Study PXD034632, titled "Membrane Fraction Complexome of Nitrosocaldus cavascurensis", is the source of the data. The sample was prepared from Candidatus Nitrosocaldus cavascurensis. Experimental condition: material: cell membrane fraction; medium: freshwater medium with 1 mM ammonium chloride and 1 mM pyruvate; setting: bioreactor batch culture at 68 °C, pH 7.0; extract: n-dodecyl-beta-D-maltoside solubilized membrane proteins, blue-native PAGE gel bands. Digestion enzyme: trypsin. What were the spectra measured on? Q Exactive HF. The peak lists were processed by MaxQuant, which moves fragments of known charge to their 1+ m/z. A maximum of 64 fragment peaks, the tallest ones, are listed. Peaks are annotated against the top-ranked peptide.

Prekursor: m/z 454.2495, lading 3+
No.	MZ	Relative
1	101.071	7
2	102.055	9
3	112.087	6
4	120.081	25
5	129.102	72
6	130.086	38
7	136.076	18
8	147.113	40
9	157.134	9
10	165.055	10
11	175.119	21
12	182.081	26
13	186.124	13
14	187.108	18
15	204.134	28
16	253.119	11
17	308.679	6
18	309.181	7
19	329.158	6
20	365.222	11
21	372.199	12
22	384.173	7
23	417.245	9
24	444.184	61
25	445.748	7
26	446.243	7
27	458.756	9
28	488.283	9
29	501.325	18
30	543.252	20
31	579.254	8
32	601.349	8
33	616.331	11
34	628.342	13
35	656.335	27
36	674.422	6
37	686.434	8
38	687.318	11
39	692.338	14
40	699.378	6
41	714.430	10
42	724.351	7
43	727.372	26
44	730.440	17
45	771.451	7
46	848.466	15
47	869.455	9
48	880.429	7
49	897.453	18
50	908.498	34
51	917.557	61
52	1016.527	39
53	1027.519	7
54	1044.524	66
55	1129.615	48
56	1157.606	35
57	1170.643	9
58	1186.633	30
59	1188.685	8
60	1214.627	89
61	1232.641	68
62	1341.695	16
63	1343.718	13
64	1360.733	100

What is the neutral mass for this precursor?
From (m/z − 1.00728) × 3 we get 1359.727 Da.

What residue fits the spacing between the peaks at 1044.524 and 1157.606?
The distance between the peaks is 113.082, which fits the residue mass of leucine or isoleucine (L/I), 113.084.

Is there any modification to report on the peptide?
Modifications to report: none.

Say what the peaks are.
y1+ +K = 147.113; y2+ +G = 204.134; y6+ = 674.422; y8+ +SR = 917.557; y10+ +RD = 1188.685; b3+ +GDR = 329.158; b4+ +D = 444.184; b6+ +SR = 687.318; b8+ +PL = 897.453; b9+ +F = 1044.524; b10+ +L = 1157.606; b11+ +G = 1214.627; y1-H2O+ = 129.102; y1-NH3+ = 130.086; y2-H2O+ = 186.124; y2-NH3+ = 187.108; b7-NH3++ = 384.173; b8-NH3+ = 880.429; a8+ = 869.455; a9+ = 1016.527; a10+ = 1129.615; a11+ = 1186.633; p+ = 1360.733; R-NH3 immonium = 112.087; F immonium = 120.081

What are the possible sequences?
GDRDSRPLFLGK
Reliability: 99%

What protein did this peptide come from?
Phosphate transport system permease protein (NCAV_1708, A0A2K5ATB5), residues 11 to 22.